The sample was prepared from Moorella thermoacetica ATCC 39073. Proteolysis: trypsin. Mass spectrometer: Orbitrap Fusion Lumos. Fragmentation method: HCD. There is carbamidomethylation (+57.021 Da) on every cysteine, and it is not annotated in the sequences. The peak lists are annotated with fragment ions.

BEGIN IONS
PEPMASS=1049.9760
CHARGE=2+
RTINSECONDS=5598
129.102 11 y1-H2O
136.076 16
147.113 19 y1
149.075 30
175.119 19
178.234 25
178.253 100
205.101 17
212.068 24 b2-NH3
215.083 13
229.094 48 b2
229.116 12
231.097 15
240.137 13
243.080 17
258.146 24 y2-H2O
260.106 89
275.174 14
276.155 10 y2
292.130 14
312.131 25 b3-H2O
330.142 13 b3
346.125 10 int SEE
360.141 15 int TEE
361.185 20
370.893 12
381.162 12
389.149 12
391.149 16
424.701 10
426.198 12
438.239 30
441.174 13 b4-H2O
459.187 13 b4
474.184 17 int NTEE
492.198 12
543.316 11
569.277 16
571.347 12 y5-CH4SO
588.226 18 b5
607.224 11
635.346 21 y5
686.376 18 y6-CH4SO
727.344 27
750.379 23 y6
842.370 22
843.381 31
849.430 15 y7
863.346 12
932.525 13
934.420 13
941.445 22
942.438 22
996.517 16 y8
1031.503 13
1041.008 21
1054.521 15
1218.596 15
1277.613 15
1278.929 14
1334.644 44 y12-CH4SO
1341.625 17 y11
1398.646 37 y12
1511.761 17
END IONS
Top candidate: NNTEELGSEEFVDM(+15.99)LVEK
How sure: very strong, 99%
PTMs: oxidation on M14 | Formula: C88H139N21O36S | Monoisotopic mass: 2097.9412 Da | Observed mass: 2097.937 Da | Residues the ladder does not order: S8-E10, M14-V16